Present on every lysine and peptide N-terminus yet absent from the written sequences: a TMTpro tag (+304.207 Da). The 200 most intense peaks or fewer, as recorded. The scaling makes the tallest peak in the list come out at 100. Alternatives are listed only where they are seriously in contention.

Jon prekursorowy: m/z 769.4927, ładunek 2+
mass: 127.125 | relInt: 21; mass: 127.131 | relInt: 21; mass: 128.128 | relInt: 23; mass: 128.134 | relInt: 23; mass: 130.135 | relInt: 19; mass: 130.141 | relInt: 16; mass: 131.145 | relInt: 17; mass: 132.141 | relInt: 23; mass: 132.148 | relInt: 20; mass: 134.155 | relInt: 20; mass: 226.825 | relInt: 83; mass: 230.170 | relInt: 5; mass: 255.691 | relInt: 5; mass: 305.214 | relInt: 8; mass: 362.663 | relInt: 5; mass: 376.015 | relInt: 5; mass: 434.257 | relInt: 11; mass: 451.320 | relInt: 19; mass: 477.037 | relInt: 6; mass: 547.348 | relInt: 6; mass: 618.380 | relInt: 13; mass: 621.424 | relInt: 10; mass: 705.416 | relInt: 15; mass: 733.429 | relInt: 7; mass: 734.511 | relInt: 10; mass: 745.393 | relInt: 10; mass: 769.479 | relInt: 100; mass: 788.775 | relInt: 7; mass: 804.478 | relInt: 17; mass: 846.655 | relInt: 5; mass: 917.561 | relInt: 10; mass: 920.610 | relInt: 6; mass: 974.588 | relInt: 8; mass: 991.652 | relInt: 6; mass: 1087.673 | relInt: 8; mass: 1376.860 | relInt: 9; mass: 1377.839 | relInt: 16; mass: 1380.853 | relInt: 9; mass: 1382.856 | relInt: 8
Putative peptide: EIASVLGIK, 99%
Modified residues: only the fixed ones
Calculated monoisotopic mass: 1536.9736 Da
Share of listed intensity explained: 55%
Cleavages seen: 8 of 8
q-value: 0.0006
Source protein: Probable signale peptide (Bd2606, Q6MK10)
Protein positions: 149-157
Taxon: Bdellovibrio bacteriovorus
Measured neutral mass: 1536.971 Da
Order taken from the database: none
Peak annotations:
- reporter ion, 127.125
- reporter ion, 127.131
- reporter ion, 128.128
- reporter ion, 128.134
- reporter ion, 130.135
- reporter ion, 130.141
- reporter ion, 131.145
- reporter ion, 132.141
- reporter ion, 132.148
- reporter ion, 134.155
- whole tag, 305.214
- b1, 434.257
- y1, 451.320
- b2, 547.348
- b3, 618.380
- y3, 621.424
- b4, 705.416
- y4, 734.511
- b5, 804.478
- b6, 917.561
- y6, 920.610
- b7, 974.588
- y7, 991.652
- b8, 1087.673

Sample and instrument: In terms of species, the sample is from Bdellovibrio bacteriovorus HD100. Digestion of the proteins employed trypsin. MS instrument: Orbitrap Fusion Lumos.